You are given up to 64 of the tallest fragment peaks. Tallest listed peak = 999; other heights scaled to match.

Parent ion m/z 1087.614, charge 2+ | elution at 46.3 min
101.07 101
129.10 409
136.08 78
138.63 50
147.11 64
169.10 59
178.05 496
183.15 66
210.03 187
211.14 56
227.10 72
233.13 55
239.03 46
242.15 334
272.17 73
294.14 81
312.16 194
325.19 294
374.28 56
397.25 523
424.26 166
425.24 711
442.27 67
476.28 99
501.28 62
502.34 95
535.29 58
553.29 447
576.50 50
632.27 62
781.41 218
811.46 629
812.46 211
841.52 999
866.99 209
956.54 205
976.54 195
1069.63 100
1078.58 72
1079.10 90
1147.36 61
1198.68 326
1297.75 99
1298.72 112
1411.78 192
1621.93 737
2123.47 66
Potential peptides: {"(-17.03)-QSLLQPLNVEIDPEIQKVK": "99%"}
Modifications: cyclisation to pyroglutamate on the N-terminus
Elemental formula: C98H164N24O31
Calculated mass: 2173.1994 Da
Cleavages seen: 12 of 18
Protein match: Keratin, type II cytoskeletal 1 (KRT1, P04264)
Taxon: Homo sapiens
Interpreted peaks: immonium Q = 101.07, y1-H2O = 129.10, y1 = 147.11, int(PL-CO) = 183.15, int(PL) = 211.14, int(PE) = 227.10, int(LQ) = 242.15, b3-H2O = 294.14, b3 = 312.16, int(PLN) = 325.19, y3 = 374.28, a4 = 397.25, int(PLNV) = 424.26, b4 = 425.24, int(SLLQ) = 442.27, y4 = 502.34, b5-H2O = 535.29, b5 = 553.29, y14++ = 811.46, y7 = 841.52, y15-NH3++ = 866.99, y8 = 956.54, b9 = 976.54, y9 = 1069.63, precursor-NH3++ = 1079.10, y10 = 1198.68, y11 = 1297.75, y12 = 1411.78, y14 = 1621.93

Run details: The sample material stems from Homo sapiens. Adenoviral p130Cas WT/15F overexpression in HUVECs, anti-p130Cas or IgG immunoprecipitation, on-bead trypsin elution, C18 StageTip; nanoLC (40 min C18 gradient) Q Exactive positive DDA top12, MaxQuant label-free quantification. Conditions of this sample: strain: HUVEC; material: endothelial cell lysate immunoprecipitate; treatment: untreated; time: 0 min; extract: control IP (mouse IgG); method: nanoLC-MS/MS Q Exactive, label-free DDA. Ion dissociation was performed by HCD.